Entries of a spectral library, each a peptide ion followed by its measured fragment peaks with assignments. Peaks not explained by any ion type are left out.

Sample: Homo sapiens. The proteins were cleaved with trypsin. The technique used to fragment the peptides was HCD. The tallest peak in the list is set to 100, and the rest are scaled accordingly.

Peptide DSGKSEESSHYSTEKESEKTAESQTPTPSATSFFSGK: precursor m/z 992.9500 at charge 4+
101.072	13	immonium Q
110.072	40	immonium H
120.081	15	immonium F
129.103	100	y1-18
136.076	12	immonium Y
145.097	5	internal-TA-28
147.113	6	y1
155.081	6	internal-TA-18
157.097	11	internal-PS-28
171.113	31	internal-TP-28
173.092	4	internal-TA
175.072	6	a2
181.097	5	internal-TP-18
185.092	11	internal-PS
186.124	47	y2-18
199.071	4	internal-SE-18
199.109	22	internal-TP
203.067	6	b2
204.134	5	y2
216.098	6	internal-SQ
217.083	8	internal-SE
235.109	4	internal-SF
238.119	6	internal-PSA-18
256.129	4	internal-PSA
291.167	25	y3
357.176	4	internal-TPSA
370.173	5	b4-18
388.184	9	b4
438.236	19	y4
475.214	11	b5
513.708	10	b10-18^2+
514.758	46	y10^2+
522.719	19	b10^2+
585.304	10	y5
604.251	12	b6
664.327	4	y13^2+
672.335	15	y6
733.302	4	b7
773.383	20	y7
827.379	6	y8-17
844.416	15	y8
881.395	5	b24^3+
907.356	4	b9
931.451	24	y9
1010.479	4	y10-18
1028.506	98	y10
1044.413	11	b10
1054.475	4	b19-18^2+
1129.535	11	y11
1207.484	6	b11
1214.024	5	b22^2+
1226.611	67	y12
1321.563	4	b24^2+
1327.638	13	y13
1372.088	9	b25^2+
Match probability: 99%